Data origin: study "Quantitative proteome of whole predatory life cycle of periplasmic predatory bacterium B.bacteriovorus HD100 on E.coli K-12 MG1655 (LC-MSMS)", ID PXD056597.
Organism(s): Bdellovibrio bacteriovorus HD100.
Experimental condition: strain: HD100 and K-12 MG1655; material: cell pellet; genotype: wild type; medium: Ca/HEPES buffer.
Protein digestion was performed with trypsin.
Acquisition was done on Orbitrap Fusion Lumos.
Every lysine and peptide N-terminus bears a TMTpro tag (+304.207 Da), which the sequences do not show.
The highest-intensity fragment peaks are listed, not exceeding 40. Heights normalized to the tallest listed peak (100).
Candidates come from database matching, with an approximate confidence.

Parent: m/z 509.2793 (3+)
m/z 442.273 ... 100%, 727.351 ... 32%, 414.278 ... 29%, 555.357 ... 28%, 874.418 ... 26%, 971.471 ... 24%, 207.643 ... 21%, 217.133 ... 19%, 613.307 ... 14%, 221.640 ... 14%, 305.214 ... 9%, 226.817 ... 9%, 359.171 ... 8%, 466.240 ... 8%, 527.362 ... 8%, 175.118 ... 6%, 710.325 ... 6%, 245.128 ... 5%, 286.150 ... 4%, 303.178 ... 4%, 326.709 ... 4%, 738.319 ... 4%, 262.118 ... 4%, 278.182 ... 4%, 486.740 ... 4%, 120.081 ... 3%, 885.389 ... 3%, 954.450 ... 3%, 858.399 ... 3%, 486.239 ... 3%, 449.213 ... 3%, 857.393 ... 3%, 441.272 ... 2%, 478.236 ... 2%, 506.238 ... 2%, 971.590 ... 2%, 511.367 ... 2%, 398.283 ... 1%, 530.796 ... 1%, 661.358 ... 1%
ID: HLPFNFYQR (prob. 0.99)
Modifications: only the fixed ones; Formula: C67[13C]7H105N17[15N]2O16; Calculated mass: 1524.8162 Da; Precursor mass error: -0.1 ppm; Share of listed intensity explained: 87%; Bonds covered: 8 of 8; Species: Bdellovibrio bacteriovorus
Peak identities: [(442.273, "b1"), (727.351, "y5"), (414.278, "a1"), (555.357, "b2"), (874.418, "y6"), (971.471, "y7"), (217.133, "PF-CO internal"), (613.307, "y4"), (221.640, "b1(2+)"), (305.214, "tag ion"), (359.171, "PFN internal"), (466.240, "y3"), (527.362, "a2"), (175.118, "y1"), (710.325, "y5-NH3"), (245.128, "PF internal"), (286.150, "y2-NH3"), (303.178, "y2"), (326.709, "b3(2+)"), (262.118, "FN internal"), (278.182, "b2(2+)"), (120.081, "Imm-F"), (954.450, "y7-NH3"), (486.239, "y7(2+)"), (449.213, "y3-NH3"), (857.393, "y6-NH3"), (506.238, "PFNF internal"), (530.796, "b6(2+)")]